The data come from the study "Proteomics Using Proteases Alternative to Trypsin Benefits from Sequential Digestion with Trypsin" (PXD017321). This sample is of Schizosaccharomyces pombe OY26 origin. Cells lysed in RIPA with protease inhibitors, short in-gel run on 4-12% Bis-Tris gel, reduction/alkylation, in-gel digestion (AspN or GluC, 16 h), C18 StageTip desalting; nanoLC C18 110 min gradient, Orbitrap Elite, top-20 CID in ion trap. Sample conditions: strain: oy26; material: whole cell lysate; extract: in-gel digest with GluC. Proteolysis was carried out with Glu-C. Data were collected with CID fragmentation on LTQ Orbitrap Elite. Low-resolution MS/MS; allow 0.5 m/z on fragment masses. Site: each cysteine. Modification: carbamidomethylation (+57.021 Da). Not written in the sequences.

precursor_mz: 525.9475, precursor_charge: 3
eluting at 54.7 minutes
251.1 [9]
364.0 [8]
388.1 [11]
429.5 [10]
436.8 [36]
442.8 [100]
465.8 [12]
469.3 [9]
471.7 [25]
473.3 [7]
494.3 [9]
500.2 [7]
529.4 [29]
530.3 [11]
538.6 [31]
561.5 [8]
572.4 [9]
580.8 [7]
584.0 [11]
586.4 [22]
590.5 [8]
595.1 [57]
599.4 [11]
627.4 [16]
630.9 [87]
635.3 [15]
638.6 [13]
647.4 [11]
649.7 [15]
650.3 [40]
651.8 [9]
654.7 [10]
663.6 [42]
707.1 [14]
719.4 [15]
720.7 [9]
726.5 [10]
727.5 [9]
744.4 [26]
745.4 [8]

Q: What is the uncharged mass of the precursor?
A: Neutral mass = 3 × (m/z − 1.00728) = 1574.821 Da.

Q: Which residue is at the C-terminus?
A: Glutamate, symbol E.

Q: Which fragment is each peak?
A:
mz,ion
442.8,y11+++
595.1,y10++
663.6,y11++
538.6,y9++
529.4,y4
744.4,y6
719.4,b6
707.1,y12++
388.1,b3
530.3,y4 isotope
429.5,y7++
251.1,b2
572.4,b5
745.4,y6 isotope
364.0,y6-H2O++
473.3,a4

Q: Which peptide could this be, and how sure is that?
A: YSHLAFINTPRKE
Match confidence: 0.99
Also possible: none in contention